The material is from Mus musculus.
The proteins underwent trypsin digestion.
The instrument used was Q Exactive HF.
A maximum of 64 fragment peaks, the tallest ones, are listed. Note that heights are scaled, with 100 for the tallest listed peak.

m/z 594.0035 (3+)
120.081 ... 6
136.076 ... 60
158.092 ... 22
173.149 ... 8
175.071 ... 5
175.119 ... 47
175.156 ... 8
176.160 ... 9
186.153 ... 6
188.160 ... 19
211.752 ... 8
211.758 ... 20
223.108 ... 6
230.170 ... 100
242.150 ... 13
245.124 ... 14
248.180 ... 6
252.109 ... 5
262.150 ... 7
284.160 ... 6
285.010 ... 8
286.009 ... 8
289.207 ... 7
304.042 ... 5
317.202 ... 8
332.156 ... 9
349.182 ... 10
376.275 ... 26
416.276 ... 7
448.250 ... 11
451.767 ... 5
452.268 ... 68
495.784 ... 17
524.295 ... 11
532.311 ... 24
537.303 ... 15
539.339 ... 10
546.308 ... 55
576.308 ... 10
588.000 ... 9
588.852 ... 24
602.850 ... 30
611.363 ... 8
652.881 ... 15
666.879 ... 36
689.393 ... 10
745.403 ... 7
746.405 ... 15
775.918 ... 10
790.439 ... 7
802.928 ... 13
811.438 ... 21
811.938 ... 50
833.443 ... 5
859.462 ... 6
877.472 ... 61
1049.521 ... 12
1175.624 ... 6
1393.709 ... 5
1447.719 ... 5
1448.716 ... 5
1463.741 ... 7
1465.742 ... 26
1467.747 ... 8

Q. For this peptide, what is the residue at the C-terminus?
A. R, that is, arginine.

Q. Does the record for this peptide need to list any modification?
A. Yes. On the peptide: a TMT 6/10/11-plex tag on the N-terminus and a TMT 6/10/11-plex tag on K3.

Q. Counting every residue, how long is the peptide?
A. Its length is 13 residues.

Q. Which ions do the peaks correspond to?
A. 175.119 = y1+ +R | 262.150 = y2+ +S | 349.182 = y3+ +S | 448.250 = y4+ +V | 576.308 = y5+ +Q | 689.393 = y6+ +L | 790.439 = y7+ +T | 877.472 = y8+ +S | 1049.521 = y10+ +GD | 317.202 = b1+ +[TMT6plex]-S | 452.268 = b5++ | 495.784 = b6++ +S | 546.308 = b7++ +T | 602.850 = b8++ +L | 666.879 = b9++ +Q | 158.092 = y1-NH3+ | 245.124 = y2-NH3+ | 332.156 = y3-NH3+ | 859.462 = y8-H2O+ | 537.303 = b7-H2O++ | 289.207 = a1+ | 588.000 = precursor-H2O+++ | 175.071 = internal-SS | 242.150 = internal-LQ | 230.170 = whole tag

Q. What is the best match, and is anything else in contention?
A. [TMT6plex]-SGK[TMT6plex]GDSTLQVSSR
Confidence in the match: very high

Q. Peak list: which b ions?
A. b1, b5, b6, b7, b8 and b9.

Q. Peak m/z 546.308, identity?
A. That peak, m/z 546.308, is b7++: the first 7 residues (SGKGDST), charge 2+.

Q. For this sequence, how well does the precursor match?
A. Since the calculated m/z is 594.0037, the error works out to -0.3 ppm.

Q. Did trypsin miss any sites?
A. 1; cleavage was missed after K3.